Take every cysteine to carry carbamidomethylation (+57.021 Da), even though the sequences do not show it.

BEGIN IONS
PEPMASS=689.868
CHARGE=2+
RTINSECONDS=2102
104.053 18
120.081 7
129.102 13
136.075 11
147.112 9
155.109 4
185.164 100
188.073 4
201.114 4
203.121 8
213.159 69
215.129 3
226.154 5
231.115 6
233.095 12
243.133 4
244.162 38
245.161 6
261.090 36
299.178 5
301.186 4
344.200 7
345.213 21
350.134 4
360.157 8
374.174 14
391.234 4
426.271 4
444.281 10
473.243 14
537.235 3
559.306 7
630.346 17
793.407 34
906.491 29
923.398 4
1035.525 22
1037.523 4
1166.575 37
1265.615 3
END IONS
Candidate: IVMELYADVTPK
Confidence in the match: 99%
Elemental formula: C63H103N13O19S
Cleavages seen: 10 of 11
Precursor neutral mass: 1377.721 Da
Stretches of unproven order: I1-V2
Marked peaks: 104.053 M immonium, 129.102 y1-H2O, 136.075 Y immonium, 147.112 y1, 185.164 a2, 203.121 int(VM-CO), 213.159 b2, 226.154 y2-H2O, 231.115 int(VM), 233.095 int(ME-CO), 243.133 int(EL), 244.162 y2, 261.090 int(ME), 344.200 b3, 345.213 y3, 350.134 int(YAD), 360.157 int(VME), 374.174 int(MEL), 426.271 y4-H2O, 444.281 y4, 473.243 b4, 537.235 int(MELY), 559.306 y5, 630.346 y6, 793.407 y7, 906.491 y8, 1035.525 y9, 1166.575 y10

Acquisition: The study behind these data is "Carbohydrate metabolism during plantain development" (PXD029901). The analysed material came from Musa AAB Group. Sample conditions: material: fruit pulp; extract: phenol extraction, ammonium acetate precipitation, tryptic digest. Peptides were produced with trypsin as the protease. Run on Q Exactive.